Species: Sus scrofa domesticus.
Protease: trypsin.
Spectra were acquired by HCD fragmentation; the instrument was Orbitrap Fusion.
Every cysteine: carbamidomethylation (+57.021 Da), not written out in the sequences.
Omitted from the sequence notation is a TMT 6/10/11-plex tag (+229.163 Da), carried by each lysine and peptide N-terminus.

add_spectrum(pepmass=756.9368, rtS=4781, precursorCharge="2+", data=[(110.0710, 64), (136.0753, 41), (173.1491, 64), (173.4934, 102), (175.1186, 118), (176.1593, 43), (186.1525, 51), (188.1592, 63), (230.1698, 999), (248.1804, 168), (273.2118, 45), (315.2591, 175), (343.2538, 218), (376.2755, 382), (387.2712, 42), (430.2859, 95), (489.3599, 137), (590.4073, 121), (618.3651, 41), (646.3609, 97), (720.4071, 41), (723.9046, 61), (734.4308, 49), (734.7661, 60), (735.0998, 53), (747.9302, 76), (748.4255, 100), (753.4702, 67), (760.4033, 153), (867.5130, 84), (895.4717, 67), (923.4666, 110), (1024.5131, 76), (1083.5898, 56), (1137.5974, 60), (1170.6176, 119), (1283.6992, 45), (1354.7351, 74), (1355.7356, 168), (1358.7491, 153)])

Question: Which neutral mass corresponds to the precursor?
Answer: The expression (m/z − 1.00728) × 2 evaluates to 1511.859 Da.

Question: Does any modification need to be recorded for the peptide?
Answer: No modification to report.

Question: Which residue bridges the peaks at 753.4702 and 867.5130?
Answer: The match is asparagine (N): gap 114.0428, residue mass 114.0429.

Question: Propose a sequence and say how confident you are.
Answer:
- LSSENYTLK - 99%

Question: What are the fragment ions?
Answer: {"136.0753": "Imm-Y", "230.1698": "tag ion", "315.2591": "a1", "343.2538": "b1", "376.2755": "y1", "430.2859": "b2", "489.3599": "y2", "590.4073": "y3", "618.3651": "a4", "646.3609": "b4", "747.9302": "precursor-H2O^2", "748.4255": "precursor-NH3^2", "753.4702": "y4", "760.4033": "b5", "867.5130": "y5", "895.4717": "a6", "923.4666": "b6", "1024.5131": "b7", "1083.5898": "y7", "1137.5974": "b8", "1170.6176": "y8"}